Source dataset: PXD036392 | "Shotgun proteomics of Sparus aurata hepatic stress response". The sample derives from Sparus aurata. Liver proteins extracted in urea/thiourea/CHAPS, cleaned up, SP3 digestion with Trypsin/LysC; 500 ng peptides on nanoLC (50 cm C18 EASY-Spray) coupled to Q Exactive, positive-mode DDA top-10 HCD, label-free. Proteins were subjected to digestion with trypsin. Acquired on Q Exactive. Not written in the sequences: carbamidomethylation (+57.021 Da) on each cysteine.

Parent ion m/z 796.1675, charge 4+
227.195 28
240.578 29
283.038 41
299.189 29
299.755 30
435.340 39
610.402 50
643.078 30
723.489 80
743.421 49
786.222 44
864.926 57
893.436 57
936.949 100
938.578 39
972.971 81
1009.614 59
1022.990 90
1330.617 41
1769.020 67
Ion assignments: y7 (743.42) | y16²⁺ (864.93) | y17²⁺ +G (893.44) | y18²⁺ +S (936.95) | y20²⁺ +TA (1022.99) | b5 (610.40) | b6 +L (723.49) | b8 +SQ (938.58) | b9 +A (1009.61)
Suggested sequence: RLLNLLSQAQTASGPMVEQASQDGRGQAVR
How sure: probable
Also possible: none found
Modifications: none
Monoisotopic mass: 3180.6422 Da
Explained intensity: 56%
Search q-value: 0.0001
Neutral mass: 3180.641 Da
Order taken from the database: R1-L5, S7-Q8, T11-A12, P15-D23, G24-R30